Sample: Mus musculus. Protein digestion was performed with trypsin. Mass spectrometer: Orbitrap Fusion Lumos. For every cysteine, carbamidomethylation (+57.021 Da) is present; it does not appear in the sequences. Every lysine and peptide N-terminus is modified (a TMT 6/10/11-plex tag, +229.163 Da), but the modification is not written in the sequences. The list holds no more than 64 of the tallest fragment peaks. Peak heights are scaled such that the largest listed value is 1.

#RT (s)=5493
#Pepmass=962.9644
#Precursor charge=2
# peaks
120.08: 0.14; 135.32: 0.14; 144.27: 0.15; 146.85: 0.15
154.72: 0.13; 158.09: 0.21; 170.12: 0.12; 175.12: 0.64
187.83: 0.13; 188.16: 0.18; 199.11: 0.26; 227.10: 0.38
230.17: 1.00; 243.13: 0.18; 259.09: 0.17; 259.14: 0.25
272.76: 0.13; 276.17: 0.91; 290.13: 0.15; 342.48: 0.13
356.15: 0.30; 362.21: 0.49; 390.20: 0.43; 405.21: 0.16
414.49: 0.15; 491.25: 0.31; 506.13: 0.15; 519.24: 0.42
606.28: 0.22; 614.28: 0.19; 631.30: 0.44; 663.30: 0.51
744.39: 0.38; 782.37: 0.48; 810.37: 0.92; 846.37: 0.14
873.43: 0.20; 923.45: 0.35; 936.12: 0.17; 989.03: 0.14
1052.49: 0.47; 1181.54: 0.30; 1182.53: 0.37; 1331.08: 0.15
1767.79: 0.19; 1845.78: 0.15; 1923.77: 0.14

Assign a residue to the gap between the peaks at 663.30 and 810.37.
For a gap of 147.07, the match is phenylalanine (F), with residue mass 147.07.

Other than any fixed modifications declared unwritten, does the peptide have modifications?
No, none.

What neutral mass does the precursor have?
Neutral mass = 2 × (m/z − 1.00728) = 1923.914 Da.

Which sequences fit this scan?
CESGFIEELPEETR (near certain, 99%)

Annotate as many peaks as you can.
175.12 y1
276.17 y2
405.21 y3
631.30 y5
744.39 y6
873.43 y7
390.20 b1
519.24 b2
606.28 b3
663.30 b4
810.37 b5
923.45 b6
1052.49 b7
1181.54 b8
158.09 y1-NH3
259.14 y2-NH3
614.28 y5-NH3
362.21 a1
491.25 a2
782.37 a5
199.11 PE-CO internal
227.10 PE internal
243.13 IE internal
259.09 EE internal
356.15 PEE internal
120.08 immonium F
230.17 intact tag
1182.53 b8 13C

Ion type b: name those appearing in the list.
b1, b2, b3, b4, b5, b6, b7 and b8.